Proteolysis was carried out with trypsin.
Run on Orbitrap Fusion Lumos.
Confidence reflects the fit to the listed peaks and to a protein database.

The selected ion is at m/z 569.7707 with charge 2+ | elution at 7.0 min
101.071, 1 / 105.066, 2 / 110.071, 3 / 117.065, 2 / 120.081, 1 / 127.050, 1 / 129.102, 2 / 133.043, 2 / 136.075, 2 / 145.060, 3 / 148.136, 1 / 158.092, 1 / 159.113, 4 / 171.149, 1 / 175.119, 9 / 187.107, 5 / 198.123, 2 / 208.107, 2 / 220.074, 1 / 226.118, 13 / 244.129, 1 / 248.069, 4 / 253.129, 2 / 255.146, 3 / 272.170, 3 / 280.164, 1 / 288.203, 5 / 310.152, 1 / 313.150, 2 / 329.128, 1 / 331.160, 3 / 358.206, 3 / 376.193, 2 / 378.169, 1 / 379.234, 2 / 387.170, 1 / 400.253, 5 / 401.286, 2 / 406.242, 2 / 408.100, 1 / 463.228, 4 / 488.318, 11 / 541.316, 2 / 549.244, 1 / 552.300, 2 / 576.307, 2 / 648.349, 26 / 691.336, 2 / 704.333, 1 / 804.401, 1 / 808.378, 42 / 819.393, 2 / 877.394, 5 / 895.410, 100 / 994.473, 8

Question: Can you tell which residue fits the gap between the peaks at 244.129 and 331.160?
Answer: The match is serine (S): gap 87.031, residue mass 87.032.

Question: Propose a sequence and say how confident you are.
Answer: GSVSC(cam)C(cam)SLLR
Estimated confidence: 99%

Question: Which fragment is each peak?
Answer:
175.119	y1
288.203	y2
401.286	y3
488.318	y4
648.349	y5
808.378	y6
895.410	y7
994.473	y8
145.060	b2
244.129	b3
331.160	b4
158.092	y1-NH3
877.394	y7-H2O
127.050	b2-H2O
226.118	b3-H2O
313.150	b4-H2O
117.065	a2
159.113	internal SV-CO
187.107	internal SV
220.074	internal SC(cam)-CO
248.069	internal SC(cam)
408.100	internal SC(cam)C(cam)
133.043	imm C(cam)